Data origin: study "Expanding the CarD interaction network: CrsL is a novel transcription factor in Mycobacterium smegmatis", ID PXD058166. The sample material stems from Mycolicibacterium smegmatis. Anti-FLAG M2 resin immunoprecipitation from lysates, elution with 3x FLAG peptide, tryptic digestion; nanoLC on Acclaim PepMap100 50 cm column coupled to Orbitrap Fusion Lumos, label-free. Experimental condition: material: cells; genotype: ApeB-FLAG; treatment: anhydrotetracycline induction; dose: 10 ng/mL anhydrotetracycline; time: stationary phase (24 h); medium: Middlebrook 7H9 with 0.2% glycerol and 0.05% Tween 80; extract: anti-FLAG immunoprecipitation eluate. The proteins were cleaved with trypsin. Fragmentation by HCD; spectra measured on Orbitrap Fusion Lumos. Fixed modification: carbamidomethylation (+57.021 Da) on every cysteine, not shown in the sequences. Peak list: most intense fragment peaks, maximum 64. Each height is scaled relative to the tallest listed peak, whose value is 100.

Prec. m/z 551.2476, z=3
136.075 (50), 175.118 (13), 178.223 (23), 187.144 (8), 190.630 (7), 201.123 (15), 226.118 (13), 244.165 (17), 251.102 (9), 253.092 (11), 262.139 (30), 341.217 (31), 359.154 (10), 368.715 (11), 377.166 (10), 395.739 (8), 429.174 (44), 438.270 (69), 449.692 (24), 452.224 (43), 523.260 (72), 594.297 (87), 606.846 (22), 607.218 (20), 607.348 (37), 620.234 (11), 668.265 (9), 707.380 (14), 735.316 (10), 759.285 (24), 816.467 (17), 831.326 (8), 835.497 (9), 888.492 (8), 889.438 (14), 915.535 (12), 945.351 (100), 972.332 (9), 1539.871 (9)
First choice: AADRDDDADLAAYNR 0.90
Chemical formula: C66H102N22O28; Calculated monoisotopic mass: 1650.7234 Da; Explained intensity: 43%; Bonds covered: 6 of 14; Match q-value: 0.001; Observed mass: 1650.721 Da; Order not fixed by the main ion series: A1-D7, A8-D9, Y13-N14
Identified fragments:
immonium Y	136.075
y1	175.118
y3	452.224
y4	523.260
y5	594.297
y6	707.380
b7	759.285
b9	945.351